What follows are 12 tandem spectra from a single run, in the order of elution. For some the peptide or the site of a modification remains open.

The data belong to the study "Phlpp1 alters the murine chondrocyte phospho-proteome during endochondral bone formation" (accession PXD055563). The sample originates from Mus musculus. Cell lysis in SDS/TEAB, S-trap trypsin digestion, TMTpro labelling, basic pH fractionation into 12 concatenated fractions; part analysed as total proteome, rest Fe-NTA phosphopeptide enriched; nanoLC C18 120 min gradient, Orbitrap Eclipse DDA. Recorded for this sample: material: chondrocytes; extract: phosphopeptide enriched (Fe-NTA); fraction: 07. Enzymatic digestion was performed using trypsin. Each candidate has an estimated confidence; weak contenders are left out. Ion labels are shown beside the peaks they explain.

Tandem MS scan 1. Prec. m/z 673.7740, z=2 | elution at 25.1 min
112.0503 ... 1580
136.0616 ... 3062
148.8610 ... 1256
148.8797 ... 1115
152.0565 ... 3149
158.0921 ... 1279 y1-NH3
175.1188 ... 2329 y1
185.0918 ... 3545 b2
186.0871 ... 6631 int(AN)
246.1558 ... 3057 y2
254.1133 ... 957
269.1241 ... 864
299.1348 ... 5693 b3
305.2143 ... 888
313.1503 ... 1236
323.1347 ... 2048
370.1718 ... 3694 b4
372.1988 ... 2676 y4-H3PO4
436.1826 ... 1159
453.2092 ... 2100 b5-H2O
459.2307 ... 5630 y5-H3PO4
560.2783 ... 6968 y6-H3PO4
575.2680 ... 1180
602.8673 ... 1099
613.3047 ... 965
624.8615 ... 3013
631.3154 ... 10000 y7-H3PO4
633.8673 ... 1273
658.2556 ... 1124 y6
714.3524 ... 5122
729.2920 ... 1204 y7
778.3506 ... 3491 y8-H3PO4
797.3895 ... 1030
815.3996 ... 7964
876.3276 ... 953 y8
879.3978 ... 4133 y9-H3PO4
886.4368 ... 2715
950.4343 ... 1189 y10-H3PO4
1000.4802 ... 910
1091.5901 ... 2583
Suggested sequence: [+42.0106]-AANATM[+15.9949]ATSGS[+79.9663]AR, 0.85; [+42.0106]-AANATM[+15.9949]ATS[+79.9663]GSAR, 0.15
Backbone bonds with an ion: 8 of 12
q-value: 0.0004
Protein: Eukaryotic initiation factor 4A-III (Eif4a3, Q91VC3)
Precursor neutral mass: 1345.533 Da

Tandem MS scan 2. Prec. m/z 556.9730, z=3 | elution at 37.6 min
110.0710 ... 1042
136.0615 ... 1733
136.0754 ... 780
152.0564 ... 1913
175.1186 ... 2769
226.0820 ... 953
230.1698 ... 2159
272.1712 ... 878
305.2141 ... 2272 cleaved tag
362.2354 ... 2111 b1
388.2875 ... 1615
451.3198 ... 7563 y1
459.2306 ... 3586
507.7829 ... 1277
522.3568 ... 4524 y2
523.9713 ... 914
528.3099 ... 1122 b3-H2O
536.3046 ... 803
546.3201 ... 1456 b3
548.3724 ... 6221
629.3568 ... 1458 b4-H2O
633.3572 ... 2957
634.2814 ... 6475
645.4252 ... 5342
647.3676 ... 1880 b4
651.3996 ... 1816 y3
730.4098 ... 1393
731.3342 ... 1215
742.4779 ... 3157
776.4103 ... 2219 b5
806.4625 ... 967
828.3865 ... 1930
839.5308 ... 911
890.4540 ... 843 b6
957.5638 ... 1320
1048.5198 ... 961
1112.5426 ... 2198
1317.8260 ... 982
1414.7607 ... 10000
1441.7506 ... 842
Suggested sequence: [+304.2071]-GPSTENQEAK[+304.2071], 0.99
Backbone bonds with an ion: 8 of 9
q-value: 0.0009
Protein: Golgi-specific brefeldin A-resistance guanine nucleotide exchange factor 1 (Gbf1, Q6DFZ1)
Precursor neutral mass: 1667.897 Da

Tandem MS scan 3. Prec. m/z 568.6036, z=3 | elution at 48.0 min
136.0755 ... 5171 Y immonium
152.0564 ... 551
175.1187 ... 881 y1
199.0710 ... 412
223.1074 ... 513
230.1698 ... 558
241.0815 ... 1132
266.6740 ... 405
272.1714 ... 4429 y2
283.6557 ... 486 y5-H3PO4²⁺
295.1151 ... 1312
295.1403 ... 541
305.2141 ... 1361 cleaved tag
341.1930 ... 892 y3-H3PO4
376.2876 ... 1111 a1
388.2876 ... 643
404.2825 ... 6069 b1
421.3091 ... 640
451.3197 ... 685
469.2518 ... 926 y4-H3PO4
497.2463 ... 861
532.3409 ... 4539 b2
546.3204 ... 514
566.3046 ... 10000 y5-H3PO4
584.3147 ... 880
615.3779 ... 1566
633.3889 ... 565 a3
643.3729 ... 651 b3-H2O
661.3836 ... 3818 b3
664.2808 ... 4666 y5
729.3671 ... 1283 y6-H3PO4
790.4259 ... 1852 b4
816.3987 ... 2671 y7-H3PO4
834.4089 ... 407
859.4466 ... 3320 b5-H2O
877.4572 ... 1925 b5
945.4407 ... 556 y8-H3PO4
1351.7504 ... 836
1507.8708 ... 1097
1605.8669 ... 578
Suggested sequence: [+304.2071]-VQEESYPQS[+79.9663]PR, 0.99
Backbone bonds with an ion: 8 of 10
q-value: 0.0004
Protein: BCLAF1 and THRAP3 family member 3 (Bclaf3, A2AG58)
Precursor neutral mass: 1702.789 Da

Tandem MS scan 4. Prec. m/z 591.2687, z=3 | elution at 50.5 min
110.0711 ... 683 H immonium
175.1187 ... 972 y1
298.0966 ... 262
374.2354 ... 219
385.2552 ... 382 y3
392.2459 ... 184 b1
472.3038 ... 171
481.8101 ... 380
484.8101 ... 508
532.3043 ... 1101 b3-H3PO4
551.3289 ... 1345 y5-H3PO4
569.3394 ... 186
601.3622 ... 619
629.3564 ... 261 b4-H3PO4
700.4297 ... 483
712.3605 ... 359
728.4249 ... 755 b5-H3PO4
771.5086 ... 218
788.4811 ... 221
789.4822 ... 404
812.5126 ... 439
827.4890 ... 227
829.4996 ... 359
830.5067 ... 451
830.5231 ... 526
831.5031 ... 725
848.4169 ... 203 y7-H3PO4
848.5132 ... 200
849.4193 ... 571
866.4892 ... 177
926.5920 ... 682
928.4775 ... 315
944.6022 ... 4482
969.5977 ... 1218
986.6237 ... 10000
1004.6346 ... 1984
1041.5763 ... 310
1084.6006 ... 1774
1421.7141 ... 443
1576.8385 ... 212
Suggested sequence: [+304.2071]-SGT[+79.9663]PVHC[+57.0215]PS[+79.9663]PIR, 0.95
Backbone bonds with an ion: 3 of 11
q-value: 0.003
Protein: BAG family molecular chaperone regulator 3 (Bag3, Q9JLV1)
Precursor neutral mass: 1770.784 Da

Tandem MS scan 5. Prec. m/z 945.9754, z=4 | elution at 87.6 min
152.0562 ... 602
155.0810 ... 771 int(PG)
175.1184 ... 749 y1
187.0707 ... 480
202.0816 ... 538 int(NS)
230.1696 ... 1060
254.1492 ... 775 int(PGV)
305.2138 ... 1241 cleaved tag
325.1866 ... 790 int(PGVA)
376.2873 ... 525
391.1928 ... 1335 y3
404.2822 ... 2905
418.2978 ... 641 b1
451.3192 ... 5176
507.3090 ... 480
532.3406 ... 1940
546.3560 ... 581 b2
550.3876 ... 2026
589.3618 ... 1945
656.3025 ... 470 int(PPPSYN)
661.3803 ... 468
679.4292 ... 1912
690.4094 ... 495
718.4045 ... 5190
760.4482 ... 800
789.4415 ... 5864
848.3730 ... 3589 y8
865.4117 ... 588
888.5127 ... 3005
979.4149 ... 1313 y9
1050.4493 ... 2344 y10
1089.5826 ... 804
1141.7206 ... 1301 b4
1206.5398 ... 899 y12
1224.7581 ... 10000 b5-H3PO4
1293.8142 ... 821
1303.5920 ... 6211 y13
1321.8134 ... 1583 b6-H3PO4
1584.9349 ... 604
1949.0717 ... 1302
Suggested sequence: [+304.2071]-LQYK[+304.2071]T[+79.9663]PPPSYNSALTQPGVAMPTSGDSER, 0.60; [+304.2071]-LQYK[+304.2071]TPPPS[+79.9663]YNSALTQPGVAMPTSGDSER, 0.10; [+304.2071]-LQYK[+304.2071]TPPPSYNS[+79.9663]ALTQPGVAMPTSGDSER, 0.10; [+304.2071]-LQYK[+304.2071]TPPPSYNSALT[+79.9663]QPGVAMPTSGDSER, 0.05
Protein: UV radiation resistance-associated protein (Uvrag, Q8K245)
Precursor neutral mass: 3779.872 Da

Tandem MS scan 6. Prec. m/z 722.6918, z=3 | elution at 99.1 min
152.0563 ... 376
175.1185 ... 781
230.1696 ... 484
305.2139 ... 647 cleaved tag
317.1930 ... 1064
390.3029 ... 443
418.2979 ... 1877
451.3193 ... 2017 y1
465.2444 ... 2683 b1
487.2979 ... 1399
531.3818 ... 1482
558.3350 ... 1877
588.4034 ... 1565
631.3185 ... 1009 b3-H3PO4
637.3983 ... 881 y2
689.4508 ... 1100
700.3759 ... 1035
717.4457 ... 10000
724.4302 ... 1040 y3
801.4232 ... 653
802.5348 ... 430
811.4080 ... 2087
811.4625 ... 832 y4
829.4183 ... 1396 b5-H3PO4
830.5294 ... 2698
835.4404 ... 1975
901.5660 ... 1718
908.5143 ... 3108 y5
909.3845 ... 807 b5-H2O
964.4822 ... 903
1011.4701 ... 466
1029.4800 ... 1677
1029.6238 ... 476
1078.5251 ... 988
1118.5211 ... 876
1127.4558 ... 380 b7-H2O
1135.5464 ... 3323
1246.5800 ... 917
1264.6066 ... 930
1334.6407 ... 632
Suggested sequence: [+304.2071]-C[+57.0215]PS[+79.9663]PTMSLPSSWK[+304.2071], 0.98
Backbone bonds with an ion: 6 of 12
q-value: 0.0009
Protein: Synaptopodin (Synpo, Q8CC35)
Precursor neutral mass: 2165.054 Da
Likely co-fragmented peptide: [+304.2071]-LLGEIAQGNENYAGIAAR (3+, m/z 722.06): y1 175.1185, y3 317.1930, y5 487.2979, b2 531.3818, y6 558.3350, b3 588.4034, b4 717.4457, b5 830.5294, y8 835.4404, b6 901.5660, y9 964.4822, b7 1029.6238, y10 1078.5251, y11 1135.5464, y13 1334.6407

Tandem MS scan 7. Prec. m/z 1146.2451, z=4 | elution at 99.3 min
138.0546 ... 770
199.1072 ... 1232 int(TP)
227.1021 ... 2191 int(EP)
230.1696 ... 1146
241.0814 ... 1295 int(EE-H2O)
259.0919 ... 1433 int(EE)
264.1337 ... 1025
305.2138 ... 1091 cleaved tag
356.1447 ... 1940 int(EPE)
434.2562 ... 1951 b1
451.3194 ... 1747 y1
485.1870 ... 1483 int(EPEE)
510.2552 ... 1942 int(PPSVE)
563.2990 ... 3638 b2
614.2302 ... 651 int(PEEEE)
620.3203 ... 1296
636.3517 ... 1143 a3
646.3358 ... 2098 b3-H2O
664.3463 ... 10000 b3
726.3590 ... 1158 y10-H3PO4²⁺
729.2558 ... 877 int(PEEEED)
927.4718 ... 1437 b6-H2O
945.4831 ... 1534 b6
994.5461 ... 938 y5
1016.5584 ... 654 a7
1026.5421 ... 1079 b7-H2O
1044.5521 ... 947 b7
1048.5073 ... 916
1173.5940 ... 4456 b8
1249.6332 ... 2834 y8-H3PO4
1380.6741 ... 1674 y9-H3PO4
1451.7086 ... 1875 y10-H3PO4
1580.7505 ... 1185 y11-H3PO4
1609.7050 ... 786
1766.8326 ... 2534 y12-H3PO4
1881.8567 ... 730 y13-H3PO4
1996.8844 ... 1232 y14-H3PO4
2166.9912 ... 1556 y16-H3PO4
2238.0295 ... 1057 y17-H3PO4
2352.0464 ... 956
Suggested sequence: [+304.2071]-EETPPSVEPEEEEDTEDAGLDDWEAMAS[+79.9663]DEEREK[+304.2071], 0.99
Backbone bonds with an ion: 8 of 33
Protein: Eukaryotic translation initiation factor 5B (Eif5b, Q05D44)
Precursor neutral mass: 4580.951 Da

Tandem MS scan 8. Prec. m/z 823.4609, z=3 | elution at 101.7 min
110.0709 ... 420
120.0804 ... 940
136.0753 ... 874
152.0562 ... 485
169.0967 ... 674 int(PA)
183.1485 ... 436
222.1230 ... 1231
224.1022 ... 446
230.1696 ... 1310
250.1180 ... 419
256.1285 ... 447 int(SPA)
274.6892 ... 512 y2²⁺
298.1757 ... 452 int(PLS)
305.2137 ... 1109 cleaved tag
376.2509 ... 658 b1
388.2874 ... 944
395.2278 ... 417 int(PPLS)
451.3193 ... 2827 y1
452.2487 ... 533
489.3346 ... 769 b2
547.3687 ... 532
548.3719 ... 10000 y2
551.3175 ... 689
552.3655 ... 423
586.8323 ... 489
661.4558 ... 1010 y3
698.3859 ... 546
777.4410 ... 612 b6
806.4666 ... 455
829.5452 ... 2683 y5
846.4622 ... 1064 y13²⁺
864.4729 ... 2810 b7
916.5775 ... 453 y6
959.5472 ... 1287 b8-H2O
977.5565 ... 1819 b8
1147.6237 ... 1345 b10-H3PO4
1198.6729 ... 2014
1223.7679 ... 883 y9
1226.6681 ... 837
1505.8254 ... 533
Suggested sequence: [+304.2071]-ALSSGGSITS[+79.9663]PPLSPALPK[+304.2071], 0.95
Backbone bonds with an ion: 11 of 18
Protein: GRB10-interacting GYF protein 2 (Gigyf2, Q6Y7W8)
Precursor neutral mass: 2467.361 Da

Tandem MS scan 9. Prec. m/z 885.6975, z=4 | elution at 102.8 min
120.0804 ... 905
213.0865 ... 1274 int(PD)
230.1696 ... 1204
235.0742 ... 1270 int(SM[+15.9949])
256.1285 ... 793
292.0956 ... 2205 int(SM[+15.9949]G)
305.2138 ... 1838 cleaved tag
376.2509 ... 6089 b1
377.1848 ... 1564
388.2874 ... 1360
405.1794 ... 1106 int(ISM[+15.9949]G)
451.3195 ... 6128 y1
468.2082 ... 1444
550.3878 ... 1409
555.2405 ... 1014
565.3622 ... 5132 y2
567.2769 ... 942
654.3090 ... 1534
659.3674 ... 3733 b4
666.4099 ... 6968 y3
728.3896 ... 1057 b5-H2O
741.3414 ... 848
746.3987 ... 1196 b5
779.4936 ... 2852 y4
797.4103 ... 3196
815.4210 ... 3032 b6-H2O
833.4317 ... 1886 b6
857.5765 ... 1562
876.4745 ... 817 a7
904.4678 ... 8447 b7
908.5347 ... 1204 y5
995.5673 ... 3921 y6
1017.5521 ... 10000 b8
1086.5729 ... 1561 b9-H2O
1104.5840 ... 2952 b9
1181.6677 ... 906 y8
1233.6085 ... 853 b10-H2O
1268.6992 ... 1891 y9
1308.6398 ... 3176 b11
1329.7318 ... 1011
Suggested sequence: [+304.2071]-APGESSAISM[+15.9949]GIVSVSS[+79.9663]PDVSSVSELTNK[+304.2071], 0.65; [+304.2071]-APGESSAISM[+15.9949]GIVS[+79.9663]VSSPDVSSVSELTNK[+304.2071], 0.20; [+304.2071]-APGESSAISM[+15.9949]GIVSVS[+79.9663]SPDVSSVSELTNK[+304.2071], 0.15
Protein: E3 ubiquitin-protein ligase HECTD1 (Hectd1, Q69ZR2)
Precursor neutral mass: 3538.761 Da

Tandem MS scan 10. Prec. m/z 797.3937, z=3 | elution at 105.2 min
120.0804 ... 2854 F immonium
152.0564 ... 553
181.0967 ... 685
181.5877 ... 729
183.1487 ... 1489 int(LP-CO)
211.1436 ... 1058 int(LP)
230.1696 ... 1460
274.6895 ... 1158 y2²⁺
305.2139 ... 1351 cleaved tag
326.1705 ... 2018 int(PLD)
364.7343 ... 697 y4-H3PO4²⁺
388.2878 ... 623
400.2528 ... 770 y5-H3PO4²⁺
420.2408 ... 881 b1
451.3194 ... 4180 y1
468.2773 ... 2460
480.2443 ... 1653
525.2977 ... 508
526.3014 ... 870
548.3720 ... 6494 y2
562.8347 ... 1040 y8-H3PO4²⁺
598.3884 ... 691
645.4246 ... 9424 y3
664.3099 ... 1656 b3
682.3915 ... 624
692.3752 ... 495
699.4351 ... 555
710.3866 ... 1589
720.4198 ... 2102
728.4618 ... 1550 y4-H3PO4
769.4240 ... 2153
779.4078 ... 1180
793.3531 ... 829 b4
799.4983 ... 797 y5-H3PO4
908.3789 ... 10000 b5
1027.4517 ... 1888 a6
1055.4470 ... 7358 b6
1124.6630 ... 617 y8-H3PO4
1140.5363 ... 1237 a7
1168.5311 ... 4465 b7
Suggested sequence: [+304.2071]-DEDEDFLPLDAT[+79.9663]PPK[+304.2071], 0.99
Backbone bonds with an ion: 9 of 14
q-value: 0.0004
Protein: DNA topoisomerase 2-alpha (Top2a, Q01320)
Precursor neutral mass: 2389.159 Da

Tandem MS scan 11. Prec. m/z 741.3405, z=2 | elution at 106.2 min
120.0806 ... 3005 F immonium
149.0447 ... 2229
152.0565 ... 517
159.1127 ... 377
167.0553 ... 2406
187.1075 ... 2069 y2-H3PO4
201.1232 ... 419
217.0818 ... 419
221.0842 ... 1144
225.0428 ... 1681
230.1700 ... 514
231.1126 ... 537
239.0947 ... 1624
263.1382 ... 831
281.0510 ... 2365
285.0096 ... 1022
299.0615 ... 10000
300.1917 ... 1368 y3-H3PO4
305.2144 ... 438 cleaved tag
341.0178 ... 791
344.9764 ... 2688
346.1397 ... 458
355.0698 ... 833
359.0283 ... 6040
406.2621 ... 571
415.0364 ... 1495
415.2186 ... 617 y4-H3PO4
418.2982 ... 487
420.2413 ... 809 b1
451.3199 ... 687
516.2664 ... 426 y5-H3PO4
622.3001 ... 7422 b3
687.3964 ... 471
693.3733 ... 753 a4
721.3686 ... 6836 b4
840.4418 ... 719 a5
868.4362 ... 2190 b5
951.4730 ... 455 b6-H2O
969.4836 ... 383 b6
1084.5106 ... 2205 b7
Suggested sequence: [+304.2071]-DSDVFTDLS[+79.9663]V, 0.99
Backbone bonds with an ion: 6 of 9
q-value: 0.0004
Protein: Activating signal cointegrator 1 complex subunit 3 (Ascc3, E9PZJ8)
Precursor neutral mass: 1480.666 Da

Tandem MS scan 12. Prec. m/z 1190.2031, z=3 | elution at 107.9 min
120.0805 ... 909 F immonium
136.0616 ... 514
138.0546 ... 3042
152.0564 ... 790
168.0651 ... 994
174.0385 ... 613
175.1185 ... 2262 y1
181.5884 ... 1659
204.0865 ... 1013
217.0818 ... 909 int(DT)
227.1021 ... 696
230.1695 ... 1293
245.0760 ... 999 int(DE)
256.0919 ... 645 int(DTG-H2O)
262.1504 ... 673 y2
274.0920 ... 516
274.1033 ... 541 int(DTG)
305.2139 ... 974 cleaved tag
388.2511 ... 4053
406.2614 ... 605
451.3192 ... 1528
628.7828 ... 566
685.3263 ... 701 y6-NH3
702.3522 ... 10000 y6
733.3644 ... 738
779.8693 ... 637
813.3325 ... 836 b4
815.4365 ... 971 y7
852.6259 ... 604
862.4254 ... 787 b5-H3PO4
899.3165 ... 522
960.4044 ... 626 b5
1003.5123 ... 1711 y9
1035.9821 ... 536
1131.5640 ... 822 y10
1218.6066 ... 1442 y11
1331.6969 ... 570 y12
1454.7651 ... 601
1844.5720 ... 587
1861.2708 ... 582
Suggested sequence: [+304.2071]-T[+79.9663]PDDFLNSVDEMDTGDTISQSTLPSQQSR, 0.85
Backbone bonds with an ion: 10 of 28
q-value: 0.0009
Protein: Transcriptional coactivator YAP1 (Yap1, P46938)
Precursor neutral mass: 3567.587 Da